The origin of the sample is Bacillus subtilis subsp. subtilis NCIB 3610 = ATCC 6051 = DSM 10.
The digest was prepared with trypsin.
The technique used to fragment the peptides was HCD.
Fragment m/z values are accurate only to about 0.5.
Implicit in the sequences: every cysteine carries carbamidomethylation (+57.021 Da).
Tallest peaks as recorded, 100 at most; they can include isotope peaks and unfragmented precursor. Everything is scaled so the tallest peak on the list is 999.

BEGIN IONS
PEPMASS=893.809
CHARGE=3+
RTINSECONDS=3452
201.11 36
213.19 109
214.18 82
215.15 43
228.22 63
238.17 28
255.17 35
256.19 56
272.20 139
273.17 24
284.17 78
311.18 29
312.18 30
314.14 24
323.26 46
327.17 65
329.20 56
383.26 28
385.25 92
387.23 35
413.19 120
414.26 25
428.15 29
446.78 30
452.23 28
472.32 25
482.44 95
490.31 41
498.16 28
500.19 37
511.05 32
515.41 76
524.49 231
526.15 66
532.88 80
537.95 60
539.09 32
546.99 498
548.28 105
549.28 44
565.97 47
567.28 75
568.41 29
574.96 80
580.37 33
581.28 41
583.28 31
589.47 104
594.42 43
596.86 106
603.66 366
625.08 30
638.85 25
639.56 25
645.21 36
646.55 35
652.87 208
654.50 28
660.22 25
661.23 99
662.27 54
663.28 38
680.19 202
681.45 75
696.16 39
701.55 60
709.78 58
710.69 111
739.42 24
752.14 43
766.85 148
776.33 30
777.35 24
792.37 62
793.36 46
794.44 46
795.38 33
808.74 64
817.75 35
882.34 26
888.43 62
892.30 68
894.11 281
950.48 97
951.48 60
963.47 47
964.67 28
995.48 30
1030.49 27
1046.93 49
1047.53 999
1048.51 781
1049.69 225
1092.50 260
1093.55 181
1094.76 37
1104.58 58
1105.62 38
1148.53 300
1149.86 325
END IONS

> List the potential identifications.
#1 PPKEDLPDAEIVNLTPGTMLYLPR - high, 99%

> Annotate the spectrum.
* 272.20 = y2
* 323.26 = b3
* 385.25 = y3
* 452.23 = b4
* 482.44 = b9++
* 524.49 = y9++
* 546.99 = b10++
* 548.28 = y4
* 567.28 = b5
* 568.41 = b5 iso1
* 574.96 = y10++
* 603.66 = b11++
* 652.87 = b12++
* 661.23 = y5
* 680.19 = b6
* 709.78 = b13++
* 766.85 = b14++
* 792.37 = y6
* 794.44 = y14++
* 950.48 = y8
* 951.48 = y8 iso1
* 963.47 = b9
* 1030.49 = y9-NH3
* 1047.53 = y9
* 1048.51 = y9 iso1
* 1092.50 = b10
* 1093.55 = b10 iso1
* 1148.53 = y10

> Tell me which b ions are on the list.
b3, b4, b5, b6, b9, b10, b11, b12, b13 and b14.

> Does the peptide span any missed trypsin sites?
Missed cleavages: 1; C-terminal to K3.